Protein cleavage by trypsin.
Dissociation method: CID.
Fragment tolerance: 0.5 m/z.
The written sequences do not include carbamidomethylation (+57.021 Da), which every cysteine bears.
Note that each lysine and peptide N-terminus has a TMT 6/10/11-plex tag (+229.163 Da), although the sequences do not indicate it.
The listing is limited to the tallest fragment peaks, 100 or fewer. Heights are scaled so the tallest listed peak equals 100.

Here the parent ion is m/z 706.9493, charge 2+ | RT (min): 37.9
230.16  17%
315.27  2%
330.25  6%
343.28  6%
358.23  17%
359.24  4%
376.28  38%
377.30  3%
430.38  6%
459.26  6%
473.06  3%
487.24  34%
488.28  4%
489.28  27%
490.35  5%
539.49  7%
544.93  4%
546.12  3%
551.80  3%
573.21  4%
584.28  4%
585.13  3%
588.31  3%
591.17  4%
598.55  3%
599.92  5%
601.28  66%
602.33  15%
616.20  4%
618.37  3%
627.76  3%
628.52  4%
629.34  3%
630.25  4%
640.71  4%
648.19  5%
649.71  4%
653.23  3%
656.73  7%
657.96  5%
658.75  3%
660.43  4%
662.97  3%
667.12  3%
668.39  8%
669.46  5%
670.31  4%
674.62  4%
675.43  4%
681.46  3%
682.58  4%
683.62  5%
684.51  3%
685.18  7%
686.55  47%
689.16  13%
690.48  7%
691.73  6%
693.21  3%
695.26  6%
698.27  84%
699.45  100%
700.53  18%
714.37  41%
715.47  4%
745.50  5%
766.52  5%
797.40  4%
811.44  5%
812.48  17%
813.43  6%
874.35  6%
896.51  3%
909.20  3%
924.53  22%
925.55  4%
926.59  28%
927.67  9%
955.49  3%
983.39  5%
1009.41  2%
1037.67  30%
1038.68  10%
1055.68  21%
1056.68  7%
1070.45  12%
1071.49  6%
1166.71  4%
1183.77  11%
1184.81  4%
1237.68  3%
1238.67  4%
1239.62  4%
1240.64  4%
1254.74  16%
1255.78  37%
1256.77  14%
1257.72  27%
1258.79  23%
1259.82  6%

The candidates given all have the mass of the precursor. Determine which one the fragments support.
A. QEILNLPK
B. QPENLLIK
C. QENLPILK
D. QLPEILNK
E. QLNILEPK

(C)

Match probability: 99%
Ion assignments: 376.28: y1, 489.28: y2, 699.45: y4, 812.48: y5, 926.59: y6, 1055.68: y7, 358.23: b1, 487.24: b2, 601.28: b3, 714.37: b4, 811.44: b5, 924.53: b6, 681.46: y4-H2O, 584.28: b3-NH3, 330.25: a1, 459.26: a2, 573.21: a3, 896.51: a6, 1037.67: b7 or y7-H2O, 698.27: parent-H2O++, 377.30: y1 iso1, 488.28: b2 iso1, 490.35: y2 iso1, 700.53: y4 iso1, 715.47: b4 iso1, 813.43: y5 iso1, 925.55: b6 iso1, 927.67: y6 iso1, 1056.68: y7 iso1